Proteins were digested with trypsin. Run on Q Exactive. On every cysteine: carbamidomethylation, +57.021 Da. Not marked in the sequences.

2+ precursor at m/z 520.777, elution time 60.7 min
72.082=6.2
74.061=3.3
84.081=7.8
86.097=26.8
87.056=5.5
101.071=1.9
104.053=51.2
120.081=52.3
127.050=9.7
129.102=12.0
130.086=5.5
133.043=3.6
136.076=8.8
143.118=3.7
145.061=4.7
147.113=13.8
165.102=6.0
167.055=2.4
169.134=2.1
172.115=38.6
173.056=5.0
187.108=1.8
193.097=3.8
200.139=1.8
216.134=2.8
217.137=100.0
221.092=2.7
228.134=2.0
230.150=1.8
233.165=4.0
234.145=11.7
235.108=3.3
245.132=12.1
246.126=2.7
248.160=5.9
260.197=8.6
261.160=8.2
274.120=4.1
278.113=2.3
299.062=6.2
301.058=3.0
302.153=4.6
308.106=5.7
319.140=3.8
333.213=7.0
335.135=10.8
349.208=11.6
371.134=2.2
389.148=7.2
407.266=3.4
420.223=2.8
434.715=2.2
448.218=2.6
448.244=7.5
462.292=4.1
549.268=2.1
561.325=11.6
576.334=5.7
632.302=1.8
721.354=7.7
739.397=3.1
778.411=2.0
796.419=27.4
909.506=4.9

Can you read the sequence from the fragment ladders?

The precursor has m/z 520.777 and charge 2+, which gives a neutral mass of 1039.539 Da.

Series: y; read from: C-terminus; start: water plus a proton (19.018):
y1 147.113: +128.095 = K
y2 248.160: +101.047 = T
y3 349.208: +101.048 = T
y4 462.292: +113.084 = L/I
y5 576.334: +114.042 = N
y6 739.397: +163.063 = Y
y7 796.419: +57.022 = G
y8 909.506: +113.087 = L/I
Delta mass, final y ion to intact peptide (MH+): 131.04 = M

Take a proton (1.007) as the start and read the b series from the N-terminus:
b2 245.132: +244.125 = a mass that would fit F + P, or L/I + M
b3 302.153: +57.021 = G

matched_peptide = MLGYNLTTK; calculated_mass = 1039.537 Da. Telling L from I takes more than these masses.

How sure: 0.99
Assigned peaks: 147.113 (y1) | 248.160 (y2) | 349.208 (y3) | 462.292 (y4) | 576.334 (y5) | 739.397 (y6) | 796.419 (y7) | 909.506 (y8) | 245.132 (b2) | 302.153 (b3) | 129.102 (y1-H2O) | 130.086 (y1-NH3) | 230.150 (y2-H2O) | 778.411 (y7-H2O) | 217.137 (a2) | 193.097 (GY-CO internal) | 200.139 (NL-CO internal) | 221.092 (GY internal) | 228.134 (NL internal) | 278.113 (YN internal) | 335.135 (GYN internal) | 448.218 (LGYN internal) | 74.061 (imm(T)) | 84.081 (imm(K-NH3)) | 86.097 (imm(L/I)) | 87.056 (imm(N)) | 104.053 (imm(M)) | 136.076 (imm(Y))